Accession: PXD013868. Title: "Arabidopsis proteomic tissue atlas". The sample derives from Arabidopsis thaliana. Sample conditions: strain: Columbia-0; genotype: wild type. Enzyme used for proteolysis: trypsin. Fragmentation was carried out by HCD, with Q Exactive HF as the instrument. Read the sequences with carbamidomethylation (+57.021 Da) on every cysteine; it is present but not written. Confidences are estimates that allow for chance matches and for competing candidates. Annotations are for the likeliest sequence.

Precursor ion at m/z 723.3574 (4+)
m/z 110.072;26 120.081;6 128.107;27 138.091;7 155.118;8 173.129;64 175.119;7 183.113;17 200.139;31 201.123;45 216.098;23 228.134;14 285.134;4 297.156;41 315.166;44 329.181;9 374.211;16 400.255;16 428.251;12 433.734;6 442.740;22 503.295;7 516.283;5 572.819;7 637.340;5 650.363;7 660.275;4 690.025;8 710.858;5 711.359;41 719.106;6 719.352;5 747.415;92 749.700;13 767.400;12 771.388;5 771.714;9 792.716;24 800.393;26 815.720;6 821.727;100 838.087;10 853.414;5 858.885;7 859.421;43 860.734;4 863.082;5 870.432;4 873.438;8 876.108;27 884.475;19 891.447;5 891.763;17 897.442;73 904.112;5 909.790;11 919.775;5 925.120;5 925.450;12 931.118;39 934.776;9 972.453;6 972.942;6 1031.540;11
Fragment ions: 175.119 y1 +R; 503.295 y5; 650.363 y6 +F; 747.415 y7 +P; 374.211 y7++; 884.475 y8 +H; 442.740 y8++; 1031.540 y9 +F; 572.819 y10++ +L; 637.340 y11++ +E; 710.858 y12++ +M[+15.9949]; 767.400 y13++ +L; 873.438 y15++ +PD; 711.359 y18+++ +TRE; 749.700 y19+++ +D; 792.716 y20+++ +E; 821.727 y21+++ +S; 859.421 y22+++ +L; 897.442 y23+++ +N; 931.118 y24+++ +T; 201.123 b2 +VT; 315.166 b3 +N; 428.251 b4 +L; 815.720 b21+++; 433.734 y8-H2O++; 183.113 b2-H2O; 297.156 b3-H2O; 173.129 a2; 400.255 a4; 719.106 precursor-NH3++++; 200.139 internal-NL-CO; 216.098 internal-TN; 228.134 internal-NL; 285.134 internal-FH; 329.181 internal-TNL; 110.072 imm. H; 120.081 imm. F; 719.352 precursor-NH3++++ iso1
Interpretation: VTNLSEDTREPDLM[+15.9949]ELFHPFGAVTR, probability 99%
Formula: C126H196N34O42S
Precursor error: +1.3 ppm
Matched intensity: 79%
Precursor neutral mass: 2889.400 Da
Order not shown by the fragments: T8-E10, P11-D12, A22-T24